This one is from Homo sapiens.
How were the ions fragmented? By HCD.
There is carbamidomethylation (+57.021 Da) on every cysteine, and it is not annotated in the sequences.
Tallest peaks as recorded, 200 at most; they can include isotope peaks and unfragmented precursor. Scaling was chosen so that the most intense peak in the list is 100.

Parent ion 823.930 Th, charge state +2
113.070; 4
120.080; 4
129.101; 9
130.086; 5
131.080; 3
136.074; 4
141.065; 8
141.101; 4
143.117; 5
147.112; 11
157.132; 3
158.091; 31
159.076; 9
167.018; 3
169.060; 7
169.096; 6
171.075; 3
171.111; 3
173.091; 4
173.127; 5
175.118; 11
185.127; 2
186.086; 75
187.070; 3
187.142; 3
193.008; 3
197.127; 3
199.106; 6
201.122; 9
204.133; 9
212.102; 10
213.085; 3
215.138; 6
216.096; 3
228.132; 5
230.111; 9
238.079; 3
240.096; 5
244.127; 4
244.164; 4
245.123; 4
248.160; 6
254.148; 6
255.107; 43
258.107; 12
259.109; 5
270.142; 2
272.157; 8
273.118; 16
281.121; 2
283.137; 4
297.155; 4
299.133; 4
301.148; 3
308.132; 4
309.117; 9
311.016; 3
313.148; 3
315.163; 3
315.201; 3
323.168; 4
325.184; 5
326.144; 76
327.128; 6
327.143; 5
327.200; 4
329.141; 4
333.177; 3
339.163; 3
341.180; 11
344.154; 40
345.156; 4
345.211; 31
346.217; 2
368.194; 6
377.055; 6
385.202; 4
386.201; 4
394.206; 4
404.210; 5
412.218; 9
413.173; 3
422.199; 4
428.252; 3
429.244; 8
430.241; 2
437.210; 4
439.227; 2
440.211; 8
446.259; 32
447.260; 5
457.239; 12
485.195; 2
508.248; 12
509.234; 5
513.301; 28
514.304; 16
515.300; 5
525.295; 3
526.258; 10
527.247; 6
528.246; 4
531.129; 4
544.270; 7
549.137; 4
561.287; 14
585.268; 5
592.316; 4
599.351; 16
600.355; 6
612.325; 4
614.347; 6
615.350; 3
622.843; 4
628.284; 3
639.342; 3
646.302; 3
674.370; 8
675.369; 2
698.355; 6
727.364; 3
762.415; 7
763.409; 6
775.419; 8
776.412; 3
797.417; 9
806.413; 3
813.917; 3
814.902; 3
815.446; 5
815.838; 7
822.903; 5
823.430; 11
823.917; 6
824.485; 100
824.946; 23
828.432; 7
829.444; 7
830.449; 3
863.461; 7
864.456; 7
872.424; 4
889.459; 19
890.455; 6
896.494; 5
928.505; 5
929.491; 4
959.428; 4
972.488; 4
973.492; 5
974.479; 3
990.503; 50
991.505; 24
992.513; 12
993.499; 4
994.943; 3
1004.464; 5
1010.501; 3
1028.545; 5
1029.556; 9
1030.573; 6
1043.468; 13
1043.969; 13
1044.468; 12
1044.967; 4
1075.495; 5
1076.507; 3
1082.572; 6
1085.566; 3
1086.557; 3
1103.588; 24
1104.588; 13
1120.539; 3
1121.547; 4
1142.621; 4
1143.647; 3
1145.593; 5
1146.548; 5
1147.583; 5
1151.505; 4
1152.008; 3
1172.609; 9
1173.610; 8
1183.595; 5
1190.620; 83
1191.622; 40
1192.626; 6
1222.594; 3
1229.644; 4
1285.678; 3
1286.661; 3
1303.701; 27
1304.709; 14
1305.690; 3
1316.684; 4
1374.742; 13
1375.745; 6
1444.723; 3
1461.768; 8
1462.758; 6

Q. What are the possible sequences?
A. NASAISLTNTLDTPTK
ID confidence: 0.99

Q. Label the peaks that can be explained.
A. 147.112 is y1, 248.160 is y2, 345.211 is y3, 446.259 is y4, 561.287 is y5, 674.370 is y6, 775.419 is y7, 889.459 is y8, 990.503 is y9, 1103.588 is y10, 1190.620 is y11, 1303.701 is y12, 1374.742 is y13, 1461.768 is y14, 186.086 is b2, 273.118 is b3, 344.154 is b4, 457.239 is b5, 544.270 is b6, 973.492 is b10, 129.101 is y1-H2O, 130.086 is y1-NH3, 327.200 is y3-H2O, 428.252 is y4-H2O, 872.424 is y8-NH3, 972.488 is y9-H2O, 1085.566 is y10-H2O, 1172.609 is y11-H2O, 169.060 is b2-NH3, 255.107 is b3-H2O, 326.144 is b4-H2O, 327.128 is b4-NH3, 439.227 is b5-H2O, 440.211 is b5-NH3, 526.258 is b6-H2O, 527.247 is b6-NH3, 639.342 is b7-H2O, 1183.595 is b12-H2O, 158.091 is a2, 245.123 is a3, 429.244 is a5, 131.080 is int(AS-CO), 141.065 is int(AS-H2O), 157.132 is int(AI-CO), 159.076 is int(AS), 171.111 is int(TP-CO), 173.127 is int(IS-CO), 185.127 is int(AI), 187.142 is int(LT-CO), 197.127 is int(LT-H2O), 199.106 is int(TP), 201.122 is int(IS), 212.102 is int(ASA-H2O), 215.138 is int(LT), 216.096 is int(TN), 230.111 is int(ASA), 254.148 is int(SAI-H2O), 272.157 is int(SAI), 345.156 is b4 M+1, 346.217 is y3 M+1, 447.260 is y4 M+1, 528.246 is b6-NH3 M+1, 675.369 is y6 M+1, 890.455 is y8 M+1, 991.505 is y9 M+1, 992.513 is y9 M+2, 1104.588 is y10 M+1, 1173.610 is y11-H2O M+1, 1191.622 is y11 M+1, 1192.626 is y11 M+2, 1304.709 is y12 M+1, 1375.745 is y13 M+1

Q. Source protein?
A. Hydroxysteroid dehydrogenase-like protein 2 (HSDL2, Q6YN16), residues 101 to 116.

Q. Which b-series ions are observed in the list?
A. b2, b3, b4, b5, b6 and b10.

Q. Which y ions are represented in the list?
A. y1, y2, y3, y4, y5, y6, y7, y8, y9, y10, y11, y12, y13 and y14.

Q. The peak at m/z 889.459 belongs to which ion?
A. The identity of the m/z 889.459 peak is y8: the last 8 residues (NTLDTPTK), charge 1+.